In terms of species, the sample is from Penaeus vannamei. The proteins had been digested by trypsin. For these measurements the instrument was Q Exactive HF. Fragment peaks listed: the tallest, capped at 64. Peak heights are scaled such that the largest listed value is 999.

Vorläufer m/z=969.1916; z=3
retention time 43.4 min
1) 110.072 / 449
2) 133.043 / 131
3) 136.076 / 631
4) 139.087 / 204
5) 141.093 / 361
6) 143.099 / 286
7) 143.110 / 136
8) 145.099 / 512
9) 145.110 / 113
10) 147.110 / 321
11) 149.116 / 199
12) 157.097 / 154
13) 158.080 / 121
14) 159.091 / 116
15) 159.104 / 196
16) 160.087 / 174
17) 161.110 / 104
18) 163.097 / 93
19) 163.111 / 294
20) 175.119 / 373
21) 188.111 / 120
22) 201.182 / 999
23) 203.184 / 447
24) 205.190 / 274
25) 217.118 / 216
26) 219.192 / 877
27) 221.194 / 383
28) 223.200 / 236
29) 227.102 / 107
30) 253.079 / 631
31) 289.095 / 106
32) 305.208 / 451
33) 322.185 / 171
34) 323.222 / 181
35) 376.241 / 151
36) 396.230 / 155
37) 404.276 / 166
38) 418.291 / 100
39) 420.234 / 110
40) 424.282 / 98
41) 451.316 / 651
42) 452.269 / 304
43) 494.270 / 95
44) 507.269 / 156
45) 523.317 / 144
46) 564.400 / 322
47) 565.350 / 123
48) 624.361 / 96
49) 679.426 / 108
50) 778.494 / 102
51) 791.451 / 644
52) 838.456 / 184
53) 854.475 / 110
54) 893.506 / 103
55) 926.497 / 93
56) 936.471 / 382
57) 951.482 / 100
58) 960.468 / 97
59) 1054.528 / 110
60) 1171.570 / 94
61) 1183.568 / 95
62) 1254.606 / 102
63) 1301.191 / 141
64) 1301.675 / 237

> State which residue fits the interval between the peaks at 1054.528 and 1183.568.
Measured gap 129.040 versus residue mass 129.043: a match to glutamate (E).

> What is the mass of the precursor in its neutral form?
First m/z − 1.00728, then × 3: 2904.553 Da.

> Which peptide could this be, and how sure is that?
[iTRAQ8plex]-FATVDTDEAYYK[iTRAQ8plex]DVDIK[iTRAQ8plex] [99%]

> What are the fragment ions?
y1 at 451.316; y2 at 564.400; y3 at 679.426; y4 at 778.494; b2 at 523.317; b3 at 624.361; b5 at 838.456; b7 at 1054.528; b8 at 1183.568; b9 at 1254.606; b15^2+ at 1171.570; a1 at 424.282; imm. Y at 136.076

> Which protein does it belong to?
Dual specificity protein phosphatase (C7M84_018999, A0A3R7NPA3), residues 83 to 99.

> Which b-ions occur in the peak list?
b2, b3, b5, b7, b8, b9 and b15.